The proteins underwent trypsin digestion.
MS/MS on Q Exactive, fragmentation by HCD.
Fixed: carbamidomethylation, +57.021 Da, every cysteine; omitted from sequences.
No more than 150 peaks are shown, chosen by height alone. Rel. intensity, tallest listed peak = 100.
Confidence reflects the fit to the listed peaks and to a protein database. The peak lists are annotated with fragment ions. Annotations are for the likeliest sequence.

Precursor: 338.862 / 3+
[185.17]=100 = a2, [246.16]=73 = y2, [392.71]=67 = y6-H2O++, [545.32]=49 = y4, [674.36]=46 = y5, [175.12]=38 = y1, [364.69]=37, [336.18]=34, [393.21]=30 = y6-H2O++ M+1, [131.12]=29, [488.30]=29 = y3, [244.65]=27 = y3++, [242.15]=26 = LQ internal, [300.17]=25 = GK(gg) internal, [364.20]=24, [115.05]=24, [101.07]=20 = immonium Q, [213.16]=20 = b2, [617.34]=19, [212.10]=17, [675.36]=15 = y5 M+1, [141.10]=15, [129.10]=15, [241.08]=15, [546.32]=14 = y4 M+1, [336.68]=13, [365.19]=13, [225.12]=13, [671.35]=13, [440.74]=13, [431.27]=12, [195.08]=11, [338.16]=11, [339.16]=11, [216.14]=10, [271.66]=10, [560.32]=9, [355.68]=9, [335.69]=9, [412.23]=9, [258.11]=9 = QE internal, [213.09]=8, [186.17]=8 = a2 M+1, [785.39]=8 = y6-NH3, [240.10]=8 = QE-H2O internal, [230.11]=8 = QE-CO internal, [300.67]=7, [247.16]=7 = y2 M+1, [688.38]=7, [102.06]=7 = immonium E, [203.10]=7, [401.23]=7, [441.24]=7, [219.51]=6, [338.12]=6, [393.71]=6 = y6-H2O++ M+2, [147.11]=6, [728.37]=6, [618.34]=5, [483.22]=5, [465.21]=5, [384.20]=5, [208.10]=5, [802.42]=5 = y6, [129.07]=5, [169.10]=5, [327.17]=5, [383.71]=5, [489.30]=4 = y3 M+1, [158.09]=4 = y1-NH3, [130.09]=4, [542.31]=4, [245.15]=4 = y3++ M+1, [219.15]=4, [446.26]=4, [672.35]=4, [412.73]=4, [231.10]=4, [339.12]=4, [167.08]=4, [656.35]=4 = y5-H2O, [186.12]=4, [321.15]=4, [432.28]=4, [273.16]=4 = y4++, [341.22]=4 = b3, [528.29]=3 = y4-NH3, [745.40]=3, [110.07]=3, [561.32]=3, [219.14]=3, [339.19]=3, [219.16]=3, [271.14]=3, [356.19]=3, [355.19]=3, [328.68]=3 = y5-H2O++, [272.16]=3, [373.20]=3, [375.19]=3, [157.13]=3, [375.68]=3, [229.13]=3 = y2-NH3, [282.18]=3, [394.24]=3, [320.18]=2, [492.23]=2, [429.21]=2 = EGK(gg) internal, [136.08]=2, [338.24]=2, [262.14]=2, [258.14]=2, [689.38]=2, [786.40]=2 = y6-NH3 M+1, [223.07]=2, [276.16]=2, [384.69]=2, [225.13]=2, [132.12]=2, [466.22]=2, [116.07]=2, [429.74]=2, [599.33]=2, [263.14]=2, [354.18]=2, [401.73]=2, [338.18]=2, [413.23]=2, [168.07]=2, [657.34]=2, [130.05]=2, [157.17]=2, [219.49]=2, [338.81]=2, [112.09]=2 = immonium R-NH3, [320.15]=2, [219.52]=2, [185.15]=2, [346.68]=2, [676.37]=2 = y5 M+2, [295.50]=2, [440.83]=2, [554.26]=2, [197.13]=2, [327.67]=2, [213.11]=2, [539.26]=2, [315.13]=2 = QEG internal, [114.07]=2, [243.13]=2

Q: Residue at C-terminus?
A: Arginine, symbol R.

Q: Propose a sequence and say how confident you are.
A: VLQEGK(gg)AR 99%

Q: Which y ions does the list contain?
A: y1, y2, y3, y4, y5 and y6.

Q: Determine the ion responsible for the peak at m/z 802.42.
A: The peak at m/z 802.42 is the ion y6, which here means the last 6 residues (QEGKAR), charge 1+.

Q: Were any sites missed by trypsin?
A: Missed sites: 0.